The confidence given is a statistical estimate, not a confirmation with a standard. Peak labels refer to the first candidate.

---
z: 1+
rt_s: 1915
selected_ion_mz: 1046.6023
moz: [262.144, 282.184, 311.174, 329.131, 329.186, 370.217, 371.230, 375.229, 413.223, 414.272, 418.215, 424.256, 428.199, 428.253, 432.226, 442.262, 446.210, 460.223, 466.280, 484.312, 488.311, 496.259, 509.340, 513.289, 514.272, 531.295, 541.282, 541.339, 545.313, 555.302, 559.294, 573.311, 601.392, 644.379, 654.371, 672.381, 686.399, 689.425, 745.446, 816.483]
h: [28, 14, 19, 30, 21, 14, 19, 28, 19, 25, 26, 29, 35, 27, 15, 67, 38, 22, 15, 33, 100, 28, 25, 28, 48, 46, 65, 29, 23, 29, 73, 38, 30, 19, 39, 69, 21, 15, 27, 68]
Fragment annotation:
262.144,y2
329.186,internal AGSL
371.230,internal GSLL
375.229,y3
418.215,a5
428.199,b5-18
446.210,b5
488.311,y4
531.295,a6
541.282,b6-18
559.294,b6
601.392,y5
644.379,a7
654.371,b7-18
672.381,b7
745.446,y7
816.483,y8
Assignment: VMAGSLLLDK (firm)
Modifications: none
Precursor error: +10.4 ppm
Bonds covered: 6 of 9
From protein: Cytoplasmic FMR1-interacting protein 1 (CYFIP1, Q7L576)
Location: 716-725
Organism: Homo sapiens
Order not shown by the fragments: V1-M2, G4-S5, D9-K10

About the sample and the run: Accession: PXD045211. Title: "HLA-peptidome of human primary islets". The sample under study is from Homo sapiens. The workflow contained no protease digestion step. The instrument used was timsTOF SCP.